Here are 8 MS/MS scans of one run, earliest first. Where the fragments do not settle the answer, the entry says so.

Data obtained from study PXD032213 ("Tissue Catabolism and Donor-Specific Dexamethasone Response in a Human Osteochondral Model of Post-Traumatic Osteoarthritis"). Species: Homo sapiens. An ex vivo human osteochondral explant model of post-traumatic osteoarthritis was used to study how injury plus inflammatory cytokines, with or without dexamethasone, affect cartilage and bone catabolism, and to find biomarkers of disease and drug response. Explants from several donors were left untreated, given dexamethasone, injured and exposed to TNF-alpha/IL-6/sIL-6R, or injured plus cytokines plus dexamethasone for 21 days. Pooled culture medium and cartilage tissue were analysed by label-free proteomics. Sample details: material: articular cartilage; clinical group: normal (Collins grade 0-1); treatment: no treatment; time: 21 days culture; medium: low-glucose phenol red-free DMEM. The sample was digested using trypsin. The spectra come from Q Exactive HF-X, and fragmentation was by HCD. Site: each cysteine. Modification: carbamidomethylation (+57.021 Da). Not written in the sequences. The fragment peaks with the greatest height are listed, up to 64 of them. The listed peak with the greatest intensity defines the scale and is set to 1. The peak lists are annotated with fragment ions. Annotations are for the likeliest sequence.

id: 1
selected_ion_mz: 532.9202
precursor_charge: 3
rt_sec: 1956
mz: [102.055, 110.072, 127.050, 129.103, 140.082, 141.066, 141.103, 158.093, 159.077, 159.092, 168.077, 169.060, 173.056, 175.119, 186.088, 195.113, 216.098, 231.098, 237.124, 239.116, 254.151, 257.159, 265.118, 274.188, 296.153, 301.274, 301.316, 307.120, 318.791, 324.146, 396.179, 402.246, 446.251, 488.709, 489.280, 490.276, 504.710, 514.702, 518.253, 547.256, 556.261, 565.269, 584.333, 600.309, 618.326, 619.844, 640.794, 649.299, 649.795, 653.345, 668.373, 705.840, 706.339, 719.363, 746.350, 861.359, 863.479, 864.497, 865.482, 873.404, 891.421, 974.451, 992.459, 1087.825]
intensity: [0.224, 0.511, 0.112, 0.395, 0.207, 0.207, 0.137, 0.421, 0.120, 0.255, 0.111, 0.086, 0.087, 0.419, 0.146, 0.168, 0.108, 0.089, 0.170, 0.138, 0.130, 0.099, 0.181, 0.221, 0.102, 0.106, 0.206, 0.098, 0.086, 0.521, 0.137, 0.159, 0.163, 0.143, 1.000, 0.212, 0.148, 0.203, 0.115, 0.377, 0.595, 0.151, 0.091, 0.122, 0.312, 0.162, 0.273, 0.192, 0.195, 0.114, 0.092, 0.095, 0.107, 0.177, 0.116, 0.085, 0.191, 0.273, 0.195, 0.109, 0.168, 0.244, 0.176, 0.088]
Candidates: no peptide assigned

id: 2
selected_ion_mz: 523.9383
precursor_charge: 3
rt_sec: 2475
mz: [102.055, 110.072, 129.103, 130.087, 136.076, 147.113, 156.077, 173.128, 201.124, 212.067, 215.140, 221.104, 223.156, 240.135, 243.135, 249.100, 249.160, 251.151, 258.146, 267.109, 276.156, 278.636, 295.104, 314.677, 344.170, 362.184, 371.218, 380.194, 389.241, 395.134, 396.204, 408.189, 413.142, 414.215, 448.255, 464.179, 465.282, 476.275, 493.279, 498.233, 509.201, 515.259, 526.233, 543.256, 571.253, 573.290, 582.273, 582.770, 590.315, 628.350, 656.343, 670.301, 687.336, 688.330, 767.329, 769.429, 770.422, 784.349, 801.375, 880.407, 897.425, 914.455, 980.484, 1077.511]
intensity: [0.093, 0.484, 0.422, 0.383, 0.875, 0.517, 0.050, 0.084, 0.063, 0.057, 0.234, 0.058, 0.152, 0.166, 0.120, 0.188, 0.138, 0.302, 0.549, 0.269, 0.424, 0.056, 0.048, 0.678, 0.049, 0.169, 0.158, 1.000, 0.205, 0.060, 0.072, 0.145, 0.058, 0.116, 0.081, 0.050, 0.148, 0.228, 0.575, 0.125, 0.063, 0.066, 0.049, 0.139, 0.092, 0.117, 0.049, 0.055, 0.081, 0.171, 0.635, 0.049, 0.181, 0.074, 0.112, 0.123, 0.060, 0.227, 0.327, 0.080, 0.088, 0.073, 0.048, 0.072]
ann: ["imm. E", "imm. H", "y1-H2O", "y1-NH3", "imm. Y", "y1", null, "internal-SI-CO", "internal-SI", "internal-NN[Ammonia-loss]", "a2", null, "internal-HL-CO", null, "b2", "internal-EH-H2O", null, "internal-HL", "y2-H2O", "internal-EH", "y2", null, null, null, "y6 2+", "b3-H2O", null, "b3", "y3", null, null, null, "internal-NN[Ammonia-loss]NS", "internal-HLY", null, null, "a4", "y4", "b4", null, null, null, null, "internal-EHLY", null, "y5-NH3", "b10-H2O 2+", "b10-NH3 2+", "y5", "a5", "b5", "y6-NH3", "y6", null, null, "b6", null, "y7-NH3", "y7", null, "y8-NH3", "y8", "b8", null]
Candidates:
1) LEHLYLNN[Ammonia-loss]NSIEK | 65%
2) LEHLYLNNN[Ammonia-loss]SIEK | 5%
The site of the modification is ambiguous.

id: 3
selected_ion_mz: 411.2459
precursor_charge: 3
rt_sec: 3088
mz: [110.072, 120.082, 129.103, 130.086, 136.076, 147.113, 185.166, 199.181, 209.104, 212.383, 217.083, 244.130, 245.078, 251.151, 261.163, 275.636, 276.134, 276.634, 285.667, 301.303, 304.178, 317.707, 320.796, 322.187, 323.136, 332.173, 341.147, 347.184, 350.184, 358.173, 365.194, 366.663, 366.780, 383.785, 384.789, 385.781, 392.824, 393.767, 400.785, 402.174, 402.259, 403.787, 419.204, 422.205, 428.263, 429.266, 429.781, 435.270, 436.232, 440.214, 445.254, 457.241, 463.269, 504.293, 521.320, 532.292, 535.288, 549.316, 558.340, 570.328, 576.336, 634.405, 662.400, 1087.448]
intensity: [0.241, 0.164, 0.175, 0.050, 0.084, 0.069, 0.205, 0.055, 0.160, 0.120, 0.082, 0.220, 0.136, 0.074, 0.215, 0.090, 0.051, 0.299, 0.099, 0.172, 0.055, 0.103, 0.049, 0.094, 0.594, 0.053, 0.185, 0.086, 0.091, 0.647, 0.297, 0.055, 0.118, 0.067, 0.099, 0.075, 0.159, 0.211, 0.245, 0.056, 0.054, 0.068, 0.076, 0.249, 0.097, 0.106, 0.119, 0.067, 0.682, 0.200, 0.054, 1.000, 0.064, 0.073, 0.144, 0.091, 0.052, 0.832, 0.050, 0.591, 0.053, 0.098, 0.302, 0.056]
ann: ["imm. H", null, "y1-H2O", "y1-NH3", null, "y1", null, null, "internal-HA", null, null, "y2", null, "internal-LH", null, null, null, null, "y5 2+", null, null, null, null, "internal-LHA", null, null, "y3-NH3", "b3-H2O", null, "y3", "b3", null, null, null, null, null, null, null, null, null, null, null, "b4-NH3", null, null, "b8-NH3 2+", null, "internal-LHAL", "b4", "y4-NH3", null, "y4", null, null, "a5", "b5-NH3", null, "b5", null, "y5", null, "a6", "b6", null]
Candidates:
1) NLHALILVNN[Ammonia-loss]K | 50%
2) NLHALILVN[Ammonia-loss]NK | 25%
The site of the modification is ambiguous.

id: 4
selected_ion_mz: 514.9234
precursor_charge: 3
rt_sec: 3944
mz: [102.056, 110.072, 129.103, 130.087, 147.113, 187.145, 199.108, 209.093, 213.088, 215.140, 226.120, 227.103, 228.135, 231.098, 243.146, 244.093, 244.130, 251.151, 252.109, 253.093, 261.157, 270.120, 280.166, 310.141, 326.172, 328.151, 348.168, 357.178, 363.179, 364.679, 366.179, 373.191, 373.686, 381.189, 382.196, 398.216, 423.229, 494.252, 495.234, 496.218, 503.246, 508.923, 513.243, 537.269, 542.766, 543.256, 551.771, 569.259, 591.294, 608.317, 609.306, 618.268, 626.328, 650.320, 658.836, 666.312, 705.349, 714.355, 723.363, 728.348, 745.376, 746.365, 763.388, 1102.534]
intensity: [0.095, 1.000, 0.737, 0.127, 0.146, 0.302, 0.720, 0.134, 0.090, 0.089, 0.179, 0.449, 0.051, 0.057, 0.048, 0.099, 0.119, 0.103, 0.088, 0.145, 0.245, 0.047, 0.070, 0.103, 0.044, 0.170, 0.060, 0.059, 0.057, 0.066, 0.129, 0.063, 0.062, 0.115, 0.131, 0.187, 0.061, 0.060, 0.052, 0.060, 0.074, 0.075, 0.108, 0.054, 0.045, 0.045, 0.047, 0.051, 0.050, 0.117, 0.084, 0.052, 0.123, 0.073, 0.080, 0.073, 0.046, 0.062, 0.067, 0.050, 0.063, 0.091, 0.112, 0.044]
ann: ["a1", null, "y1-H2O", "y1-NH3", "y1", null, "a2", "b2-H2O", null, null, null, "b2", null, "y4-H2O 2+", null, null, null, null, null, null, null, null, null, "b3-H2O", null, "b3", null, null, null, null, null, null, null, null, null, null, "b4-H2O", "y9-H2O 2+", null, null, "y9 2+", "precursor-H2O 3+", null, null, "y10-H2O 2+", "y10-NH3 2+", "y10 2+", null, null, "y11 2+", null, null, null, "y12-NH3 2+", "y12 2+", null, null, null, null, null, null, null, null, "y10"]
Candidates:
1) EPTLN[Ammonia-loss]KVLDACDGK | 25%

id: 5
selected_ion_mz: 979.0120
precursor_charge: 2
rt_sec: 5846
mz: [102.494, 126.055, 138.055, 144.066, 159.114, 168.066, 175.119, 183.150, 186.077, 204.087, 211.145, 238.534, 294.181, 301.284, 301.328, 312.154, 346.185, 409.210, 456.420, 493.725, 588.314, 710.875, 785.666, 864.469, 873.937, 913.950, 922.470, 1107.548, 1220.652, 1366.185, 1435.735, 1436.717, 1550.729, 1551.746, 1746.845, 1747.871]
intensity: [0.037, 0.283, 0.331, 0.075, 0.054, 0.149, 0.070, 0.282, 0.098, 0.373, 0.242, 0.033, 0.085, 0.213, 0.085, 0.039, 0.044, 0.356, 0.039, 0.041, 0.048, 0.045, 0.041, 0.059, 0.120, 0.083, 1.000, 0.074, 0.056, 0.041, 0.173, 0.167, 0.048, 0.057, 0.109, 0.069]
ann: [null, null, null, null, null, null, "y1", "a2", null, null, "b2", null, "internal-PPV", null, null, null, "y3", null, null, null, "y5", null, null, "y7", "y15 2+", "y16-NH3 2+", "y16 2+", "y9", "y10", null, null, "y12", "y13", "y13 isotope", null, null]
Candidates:
1) IPPVNTN[Deamidated]LENLYLQ[Deamidated]GNR | 45%
2) IPPVN[Deamidated]TNLENLYLQ[Deamidated]GNR | 45%
The site of the modification is ambiguous.
Species: Homo sapiens

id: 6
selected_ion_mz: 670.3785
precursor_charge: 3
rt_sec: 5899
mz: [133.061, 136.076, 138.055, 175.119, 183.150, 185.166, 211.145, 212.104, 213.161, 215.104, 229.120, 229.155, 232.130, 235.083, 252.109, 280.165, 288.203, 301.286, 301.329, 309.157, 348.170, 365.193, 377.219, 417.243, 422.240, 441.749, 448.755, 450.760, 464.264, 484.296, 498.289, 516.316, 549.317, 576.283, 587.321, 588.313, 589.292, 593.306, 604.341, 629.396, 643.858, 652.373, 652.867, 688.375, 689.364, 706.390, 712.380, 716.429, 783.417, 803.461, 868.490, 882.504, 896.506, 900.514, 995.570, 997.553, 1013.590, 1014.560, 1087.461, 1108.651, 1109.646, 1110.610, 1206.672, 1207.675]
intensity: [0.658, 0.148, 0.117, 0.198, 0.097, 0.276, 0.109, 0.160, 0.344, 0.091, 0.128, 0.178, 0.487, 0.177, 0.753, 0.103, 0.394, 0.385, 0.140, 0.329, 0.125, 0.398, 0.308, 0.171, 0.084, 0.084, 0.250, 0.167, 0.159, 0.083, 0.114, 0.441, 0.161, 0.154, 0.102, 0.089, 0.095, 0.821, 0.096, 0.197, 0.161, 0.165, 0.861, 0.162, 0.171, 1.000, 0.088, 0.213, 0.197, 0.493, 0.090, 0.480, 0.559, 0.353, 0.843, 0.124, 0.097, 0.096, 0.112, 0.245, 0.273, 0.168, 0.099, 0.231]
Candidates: unknown

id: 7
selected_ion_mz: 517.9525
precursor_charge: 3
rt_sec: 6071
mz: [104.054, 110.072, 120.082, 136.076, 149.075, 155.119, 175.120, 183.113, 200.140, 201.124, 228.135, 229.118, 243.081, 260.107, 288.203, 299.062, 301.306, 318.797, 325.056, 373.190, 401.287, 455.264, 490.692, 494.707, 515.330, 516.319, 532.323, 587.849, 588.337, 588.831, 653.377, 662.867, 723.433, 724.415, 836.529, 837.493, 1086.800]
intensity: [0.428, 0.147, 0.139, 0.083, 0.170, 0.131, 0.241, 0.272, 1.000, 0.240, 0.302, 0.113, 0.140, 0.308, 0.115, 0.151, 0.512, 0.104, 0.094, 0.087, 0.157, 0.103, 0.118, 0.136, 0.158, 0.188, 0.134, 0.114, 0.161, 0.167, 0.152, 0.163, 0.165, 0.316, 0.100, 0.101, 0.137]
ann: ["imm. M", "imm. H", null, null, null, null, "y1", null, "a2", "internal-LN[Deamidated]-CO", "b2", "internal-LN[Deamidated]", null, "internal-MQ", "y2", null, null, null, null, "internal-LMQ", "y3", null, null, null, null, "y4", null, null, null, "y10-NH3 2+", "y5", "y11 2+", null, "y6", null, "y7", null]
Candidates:
1) NLMQLN[Deamidated]LAHN[Deamidated]ILR | 55%
2) NLMQ[Deamidated]LNLAHN[Deamidated]ILR | 35%
3) N[Deamidated]LMQLNLAHN[Deamidated]ILR | 5%
The site of the modification is ambiguous.
Species: Homo sapiens

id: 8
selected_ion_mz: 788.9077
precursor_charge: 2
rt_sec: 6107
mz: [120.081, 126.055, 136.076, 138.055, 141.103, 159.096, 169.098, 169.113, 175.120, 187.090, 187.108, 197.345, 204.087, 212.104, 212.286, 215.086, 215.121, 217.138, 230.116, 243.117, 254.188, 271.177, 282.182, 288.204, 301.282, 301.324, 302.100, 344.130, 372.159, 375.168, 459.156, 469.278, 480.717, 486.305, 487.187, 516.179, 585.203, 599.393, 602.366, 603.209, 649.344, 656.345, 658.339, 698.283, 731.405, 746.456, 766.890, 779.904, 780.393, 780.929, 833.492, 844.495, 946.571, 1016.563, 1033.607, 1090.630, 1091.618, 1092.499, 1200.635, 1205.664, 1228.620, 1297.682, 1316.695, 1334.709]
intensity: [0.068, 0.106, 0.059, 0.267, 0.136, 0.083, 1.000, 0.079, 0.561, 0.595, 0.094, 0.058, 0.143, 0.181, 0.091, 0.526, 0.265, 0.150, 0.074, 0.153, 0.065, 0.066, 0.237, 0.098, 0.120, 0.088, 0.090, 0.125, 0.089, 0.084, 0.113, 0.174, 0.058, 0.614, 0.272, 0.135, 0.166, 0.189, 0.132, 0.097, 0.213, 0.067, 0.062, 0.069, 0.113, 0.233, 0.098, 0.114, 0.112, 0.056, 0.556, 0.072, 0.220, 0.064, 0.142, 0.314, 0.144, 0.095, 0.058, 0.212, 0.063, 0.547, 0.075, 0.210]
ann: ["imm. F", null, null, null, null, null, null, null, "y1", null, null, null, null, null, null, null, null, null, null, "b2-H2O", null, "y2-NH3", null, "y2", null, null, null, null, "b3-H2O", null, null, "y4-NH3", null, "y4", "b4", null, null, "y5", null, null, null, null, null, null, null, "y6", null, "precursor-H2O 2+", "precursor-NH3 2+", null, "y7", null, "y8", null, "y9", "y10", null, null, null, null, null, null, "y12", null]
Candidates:
1) M[Oxidation]IEN[Ammonia-loss]GSLSFLPTLR | 75%